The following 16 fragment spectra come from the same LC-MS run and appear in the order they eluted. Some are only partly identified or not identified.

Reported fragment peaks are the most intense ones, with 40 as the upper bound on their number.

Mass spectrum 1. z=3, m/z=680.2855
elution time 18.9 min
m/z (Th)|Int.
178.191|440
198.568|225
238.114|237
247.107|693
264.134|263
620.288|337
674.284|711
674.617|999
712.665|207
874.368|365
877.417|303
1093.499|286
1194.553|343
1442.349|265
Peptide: QYDEDGHTSEEKEGDATK (90%)
Protein's organism: Homo sapiens
Interpreted peaks:
a2: 264.13
y6: 620.29
parent-H2O(3+): 674.28
parent-NH3(3+): 674.62
y16(2+): 874.37
y8: 877.42
y10: 1093.50
y11: 1194.55

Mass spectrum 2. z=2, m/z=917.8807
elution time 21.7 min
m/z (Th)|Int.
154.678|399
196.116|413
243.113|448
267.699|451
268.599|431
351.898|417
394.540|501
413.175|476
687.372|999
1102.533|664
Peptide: C[Carbamidomethyl]PC[Carbamidomethyl]DAETDQAPEGEKK (60%)
Interpreted peaks:
y6: 687.37
y10: 1102.53

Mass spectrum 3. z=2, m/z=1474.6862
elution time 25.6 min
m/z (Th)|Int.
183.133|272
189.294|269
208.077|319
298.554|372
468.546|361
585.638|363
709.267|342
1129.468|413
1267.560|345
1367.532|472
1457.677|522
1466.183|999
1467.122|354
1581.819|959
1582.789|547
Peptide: VPEGEEAC[Carbamidomethyl]GEAHTPPAVHSNHAPVTQAR (60%)
Interpreted peaks:
b11: 1129.47
b13: 1367.53
parent-NH3(2+): 1466.18
y15: 1581.82

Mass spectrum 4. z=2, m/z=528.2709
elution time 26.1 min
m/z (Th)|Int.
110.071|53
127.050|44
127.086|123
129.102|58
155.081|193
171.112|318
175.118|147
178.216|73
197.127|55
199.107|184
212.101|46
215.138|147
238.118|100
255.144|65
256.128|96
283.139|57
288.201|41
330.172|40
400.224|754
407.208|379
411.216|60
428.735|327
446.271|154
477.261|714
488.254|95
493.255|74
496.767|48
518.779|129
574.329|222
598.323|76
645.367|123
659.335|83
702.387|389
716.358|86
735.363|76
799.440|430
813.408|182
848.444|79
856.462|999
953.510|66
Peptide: ELPGPQTEGK (90%)
Protein's organism: Homo sapiens
Interpreted peaks:
y1-H2O: 129.10
a2: 215.14
y6(2+): 330.17
y8(2+): 407.21
y6: 659.34
y7: 716.36
y8: 813.41
Probable co-eluting peptide: TPGPGAQSALR, charge 2, m/z 527.78; its peaks: y1 175.12, b2 199.11, b3 256.13, y2 288.20, y4 446.27, y5 574.33, y6 645.37, y7 702.39, y8 799.44, y9 856.46, y10 953.51

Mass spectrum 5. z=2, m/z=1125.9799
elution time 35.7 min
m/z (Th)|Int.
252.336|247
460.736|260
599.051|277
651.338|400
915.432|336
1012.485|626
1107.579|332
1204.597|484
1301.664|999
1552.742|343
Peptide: DC[Carbamidomethyl]ATEEDEPPAPELHQDAAR (60%)
Interpreted peaks:
y12(2+): 651.34
y11: 1204.60
y12: 1301.66

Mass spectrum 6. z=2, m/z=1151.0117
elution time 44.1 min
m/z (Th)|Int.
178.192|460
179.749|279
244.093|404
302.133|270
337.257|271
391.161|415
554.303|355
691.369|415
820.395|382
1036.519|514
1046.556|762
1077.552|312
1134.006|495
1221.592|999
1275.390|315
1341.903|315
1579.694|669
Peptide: ENFMTVDQDGSGTVEHHELR (90%)
Protein's organism: Homo sapiens
Interpreted peaks:
b2: 244.09
b3: 391.16
y4: 554.30
y5: 691.37
y6: 820.40
y9: 1077.55
y11: 1221.59
y14: 1579.69

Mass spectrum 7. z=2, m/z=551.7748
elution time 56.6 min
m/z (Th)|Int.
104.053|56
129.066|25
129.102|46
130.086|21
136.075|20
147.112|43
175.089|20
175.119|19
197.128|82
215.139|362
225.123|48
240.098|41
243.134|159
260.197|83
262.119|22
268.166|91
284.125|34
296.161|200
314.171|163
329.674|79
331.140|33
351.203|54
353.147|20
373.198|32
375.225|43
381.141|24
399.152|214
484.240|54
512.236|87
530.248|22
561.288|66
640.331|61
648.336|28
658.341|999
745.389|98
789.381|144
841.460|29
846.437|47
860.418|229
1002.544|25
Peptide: ELAMPGEDLK (99%)
Protein's organism: Homo sapiens
Interpreted peaks:
immonium M: 104.05
y1-H2O: 129.10
y1-NH3: 130.09
y1: 147.11
a2: 215.14
b2-H2O: 225.12
b2: 243.13
y2: 260.20
int. PGE: 284.13
b3-H2O: 296.16
b3: 314.17
y6(2+): 329.67
y3: 375.23
int. PGED: 399.15
int. PGEDL: 512.24
y5: 561.29
y6-H2O: 640.33
y6: 658.34
y7: 789.38
y8: 860.42

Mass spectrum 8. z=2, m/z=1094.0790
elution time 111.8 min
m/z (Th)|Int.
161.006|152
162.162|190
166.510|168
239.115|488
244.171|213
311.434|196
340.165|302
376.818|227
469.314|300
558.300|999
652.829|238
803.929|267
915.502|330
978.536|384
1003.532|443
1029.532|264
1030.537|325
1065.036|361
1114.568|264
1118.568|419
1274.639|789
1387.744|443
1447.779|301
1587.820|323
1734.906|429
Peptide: THTIFSLLGVDHAYVTSIGR (90%)
Protein's organism: Homo sapiens
Interpreted peaks:
b2: 239.12
b3: 340.17
y17-H2O(2+): 915.50
y9: 1003.53
y10: 1118.57
y12: 1274.64
y13: 1387.74
y15: 1587.82
y16: 1734.91

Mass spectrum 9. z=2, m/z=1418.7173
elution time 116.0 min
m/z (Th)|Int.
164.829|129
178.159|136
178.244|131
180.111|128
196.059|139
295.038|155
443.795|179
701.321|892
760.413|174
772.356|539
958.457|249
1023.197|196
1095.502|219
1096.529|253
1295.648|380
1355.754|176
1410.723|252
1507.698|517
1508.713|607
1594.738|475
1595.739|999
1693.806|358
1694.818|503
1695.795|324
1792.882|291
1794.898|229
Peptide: TATSLAEGLSLVVSPDSIHSVAPENEGR (90%)
Protein's organism: Homo sapiens
Interpreted peaks:
y6: 701.32
y7: 772.36
y9: 958.46
y10: 1095.50
y12: 1295.65
y14: 1507.70
y14 iso1: 1508.71
y15: 1594.74
y16: 1693.81
y16 iso1: 1694.82
y17: 1792.88

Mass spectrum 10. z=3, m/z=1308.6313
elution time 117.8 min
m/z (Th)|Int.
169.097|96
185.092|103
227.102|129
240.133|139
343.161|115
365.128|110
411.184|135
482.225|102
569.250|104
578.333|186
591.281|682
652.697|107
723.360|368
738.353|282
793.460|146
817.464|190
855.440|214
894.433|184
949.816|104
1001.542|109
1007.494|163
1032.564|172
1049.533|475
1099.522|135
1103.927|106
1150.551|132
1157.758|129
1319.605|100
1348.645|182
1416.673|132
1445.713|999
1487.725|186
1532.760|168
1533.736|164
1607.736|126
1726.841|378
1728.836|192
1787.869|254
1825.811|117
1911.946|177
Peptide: GC[Carbamidomethyl]FAC[Carbamidomethyl]VSKPPALQAPAAP[Oxidation]APEPSASPPMAPTLFPMESK (80%) or GC[Carbamidomethyl]FAC[Carbamidomethyl]VSKPPALQAPAAPAP[Oxidation]EPSASPPMAPTLFPMESK (10%)
Protein's organism: Homo sapiens
Interpreted peaks (best match):
int. PA: 169.10
int. AP[Oxidation]: 185.09
int. PE: 227.10
int. APA: 240.13
int. PSAS: 343.16
b3: 365.13
int. PEPSA: 482.23
int. PPALQA: 578.33
y5: 591.28
y13(2+): 723.36
y6: 738.35
y17(2+): 894.43
y19(2+): 1007.49
y9: 1049.53
y21(2+): 1099.52
y12: 1348.65
b13: 1416.67
y13: 1445.71
b14: 1487.73
y14: 1532.76
b17: 1726.84
y17: 1787.87

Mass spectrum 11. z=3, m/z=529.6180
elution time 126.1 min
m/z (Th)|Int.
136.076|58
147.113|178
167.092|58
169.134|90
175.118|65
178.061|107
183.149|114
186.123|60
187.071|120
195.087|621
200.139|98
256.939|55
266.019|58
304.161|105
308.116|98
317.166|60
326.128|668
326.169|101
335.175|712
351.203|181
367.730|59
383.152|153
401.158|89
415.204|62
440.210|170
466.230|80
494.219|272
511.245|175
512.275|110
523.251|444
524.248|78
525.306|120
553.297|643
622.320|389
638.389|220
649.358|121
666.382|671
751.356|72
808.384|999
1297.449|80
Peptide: IPVENILGEVGDGFK (99%)
Protein's organism: Homo sapiens
Interpreted peaks:
y1: 147.11
a2: 183.15
int. GE: 187.07
int. PVE: 326.17
y3: 351.20
y4: 466.23
y5: 523.25
a5: 525.31
b5: 553.30
y6: 622.32
a6: 638.39
b6-NH3: 649.36
b6: 666.38
y7: 751.36
y8: 808.38

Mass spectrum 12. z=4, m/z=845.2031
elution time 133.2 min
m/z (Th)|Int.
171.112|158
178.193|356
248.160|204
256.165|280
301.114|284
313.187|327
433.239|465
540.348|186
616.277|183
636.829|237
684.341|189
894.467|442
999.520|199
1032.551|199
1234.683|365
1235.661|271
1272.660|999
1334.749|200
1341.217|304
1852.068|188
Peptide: GLLDQGIPSKELENLQELKPLDQC[Carbamidomethyl]LIGQTK (60%)
Interpreted peaks:
b2: 171.11
y2: 248.16
int. DQG: 301.11
int. PSK: 313.19
y4: 433.24
y11(2+): 636.83
y23(3+): 894.47
y17(2+): 999.52
b12-NH3: 1234.68
y11: 1272.66
y23(2+): 1341.22

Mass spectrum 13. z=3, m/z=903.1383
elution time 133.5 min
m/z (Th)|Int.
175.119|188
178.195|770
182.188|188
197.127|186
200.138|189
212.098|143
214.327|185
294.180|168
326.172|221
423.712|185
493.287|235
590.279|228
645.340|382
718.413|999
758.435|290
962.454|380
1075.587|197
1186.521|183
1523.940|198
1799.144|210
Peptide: GLSHLHILNLESNGFDEIPVEVFK (90%)
Protein's organism: Homo sapiens
Interpreted peaks:
y3(2+): 197.13
y2: 294.18
int. PVE: 326.17
b9(2+): 493.29
b6: 645.34
y6: 718.41
b7: 758.44
y9: 1075.59

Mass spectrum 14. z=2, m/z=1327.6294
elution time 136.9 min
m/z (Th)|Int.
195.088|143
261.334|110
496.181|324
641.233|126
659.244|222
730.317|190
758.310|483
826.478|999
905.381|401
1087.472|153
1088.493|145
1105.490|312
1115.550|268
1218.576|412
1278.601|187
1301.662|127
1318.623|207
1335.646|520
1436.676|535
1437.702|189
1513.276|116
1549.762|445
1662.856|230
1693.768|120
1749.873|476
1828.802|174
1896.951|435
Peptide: HGGEDYVFSLLTGYC[Carbamidomethyl]EPPTGVSLR (99%)
Protein's organism: Homo sapiens
Interpreted peaks:
b2: 195.09
b5: 496.18
b6-H2O: 641.23
b6: 659.24
a7: 730.32
b7: 758.31
y8: 826.48
b8: 905.38
b10-H2O: 1087.47
b10: 1105.49
y10: 1115.55
b11: 1218.58
y11: 1278.60
parent-H2O(2+): 1318.62
y12: 1335.65
y13: 1436.68
y14: 1549.76
y15: 1662.86
y16: 1749.87
b16: 1828.80
y17: 1896.95

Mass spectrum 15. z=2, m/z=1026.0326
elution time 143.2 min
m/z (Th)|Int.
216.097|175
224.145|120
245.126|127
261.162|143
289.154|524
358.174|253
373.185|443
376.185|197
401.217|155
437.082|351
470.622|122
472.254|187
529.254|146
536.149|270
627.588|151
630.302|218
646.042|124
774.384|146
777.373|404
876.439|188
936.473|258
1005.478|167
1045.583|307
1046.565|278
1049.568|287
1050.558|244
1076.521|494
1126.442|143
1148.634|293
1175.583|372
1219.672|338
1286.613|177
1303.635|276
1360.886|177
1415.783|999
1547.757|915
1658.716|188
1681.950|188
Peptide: LFGASC[Carbamidomethyl]PVAVLSSFLTPER (90%)
Protein's organism: Homo sapiens
Interpreted peaks:
int. GAS: 216.10
b2: 261.16
y3: 401.22
y8: 936.47
y9: 1049.57
y10: 1148.63
y11: 1219.67
y13: 1415.78

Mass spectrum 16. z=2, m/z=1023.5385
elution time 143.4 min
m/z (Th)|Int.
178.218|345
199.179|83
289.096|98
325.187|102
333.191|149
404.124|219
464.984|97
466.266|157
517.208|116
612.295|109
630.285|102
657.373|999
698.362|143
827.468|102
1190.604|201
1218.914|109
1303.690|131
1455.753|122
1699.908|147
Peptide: LLC[Carbamidomethyl]GADLLESFAVPNLWK (90%)
Protein's organism: Homo sapiens
Interpreted peaks:
a2: 199.18
int. C[Carbamidomethyl]GA: 289.10
y2: 333.19
b6: 630.29
y5: 657.37
y7: 827.47
y10: 1190.60
y11: 1303.69

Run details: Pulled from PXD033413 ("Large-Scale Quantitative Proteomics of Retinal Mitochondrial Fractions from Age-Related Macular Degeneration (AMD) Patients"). The specimen is from Homo sapiens. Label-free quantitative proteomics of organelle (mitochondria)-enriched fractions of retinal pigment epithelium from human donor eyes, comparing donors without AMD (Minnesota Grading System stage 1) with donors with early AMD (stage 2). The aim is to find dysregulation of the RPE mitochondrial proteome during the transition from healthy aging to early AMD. Enzyme used for proteolysis: trypsin. The mass spectrometer was Orbitrap Fusion Lumos.